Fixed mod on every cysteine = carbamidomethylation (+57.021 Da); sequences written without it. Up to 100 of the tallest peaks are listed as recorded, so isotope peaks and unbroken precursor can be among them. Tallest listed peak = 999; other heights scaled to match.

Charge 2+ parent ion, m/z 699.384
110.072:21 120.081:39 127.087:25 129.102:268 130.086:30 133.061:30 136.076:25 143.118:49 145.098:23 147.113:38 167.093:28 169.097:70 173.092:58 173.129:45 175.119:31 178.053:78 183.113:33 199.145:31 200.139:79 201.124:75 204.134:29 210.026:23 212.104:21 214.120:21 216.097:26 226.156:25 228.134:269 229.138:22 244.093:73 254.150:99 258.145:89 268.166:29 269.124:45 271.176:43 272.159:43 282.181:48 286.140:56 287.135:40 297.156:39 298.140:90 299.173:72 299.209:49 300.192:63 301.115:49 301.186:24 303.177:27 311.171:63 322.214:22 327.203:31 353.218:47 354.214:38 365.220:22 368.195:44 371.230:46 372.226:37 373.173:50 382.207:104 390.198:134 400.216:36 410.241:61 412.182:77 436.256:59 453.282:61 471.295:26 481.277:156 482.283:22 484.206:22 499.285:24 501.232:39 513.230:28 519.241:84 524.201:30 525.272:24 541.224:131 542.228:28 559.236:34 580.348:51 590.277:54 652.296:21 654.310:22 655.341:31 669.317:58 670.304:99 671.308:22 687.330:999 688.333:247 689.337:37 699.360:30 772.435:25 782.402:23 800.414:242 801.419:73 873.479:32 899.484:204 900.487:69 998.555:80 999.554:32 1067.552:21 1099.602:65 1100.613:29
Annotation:
m/z 147.113: y1 +K
m/z 390.198: y3 +NE
m/z 519.241: y4 +E
m/z 590.277: y5 +A
m/z 687.330: y6 +P
m/z 800.414: y7 +I
m/z 899.484: y8 +V
m/z 998.555: y9 +V
m/z 1099.602: y10 +T
m/z 228.134: b3 +GGI
m/z 299.173: b4 +A
m/z 400.216: b5 +T
m/z 499.285: b6 +V
m/z 129.102: y1-18
m/z 130.086: y1-17
m/z 258.145: y2-18
m/z 373.173: y3-17
m/z 501.232: y4-18
m/z 669.317: y6-18
m/z 670.304: y6-17
m/z 782.402: y7-18
m/z 382.207: b5-18
m/z 481.277: b6-18
m/z 580.348: b7-18
m/z 200.139: a3
m/z 271.176: a4
m/z 372.226: a5
m/z 471.295: a6
m/z 145.098: int(AT-28)
m/z 169.097: int(PA)
m/z 173.092: int(AT)
m/z 173.129: int(TV-28)
m/z 183.113: int(TV-18)
m/z 199.145: int(VV)
m/z 201.124: int(TV)
m/z 216.097: int(EN-28)
m/z 244.093: int(EN)
m/z 254.150: int(ATV-18)
m/z 272.159: int(ATV)
m/z 282.181: int(IPA)
m/z 298.140: int(PAE)
m/z 300.192: int(TVV)
m/z 371.230: int(ATVV)
m/z 412.182: int(PAEN)
m/z 541.224: int(PAENE)
m/z 229.138: b3 iso1
m/z 482.283: b6-18 iso1
m/z 542.228: int(PAENE) iso1
m/z 671.308: y6-17 iso1
m/z 688.333: y6 iso1
m/z 689.337: y6 iso2
m/z 801.419: y7 iso1
m/z 900.487: y8 iso1
m/z 999.554: y9 iso1
m/z 1100.613: y10 iso1
First choice: GGIATVVIPAENEK, probability 0.99
Molecular formula: C61H104N16O21
Backbone bonds with an ion: 10 of 13
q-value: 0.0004
Order not shown by the fragments: G1-I3, N12-E13

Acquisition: The specimen is from Methylomonas sp. Sample details: strain: DH-1; material: cells; medium: nitrate mineral salts medium with 20% methane. Protein cleavage by trypsin. Acquisition: HCD on Q Exactive Plus.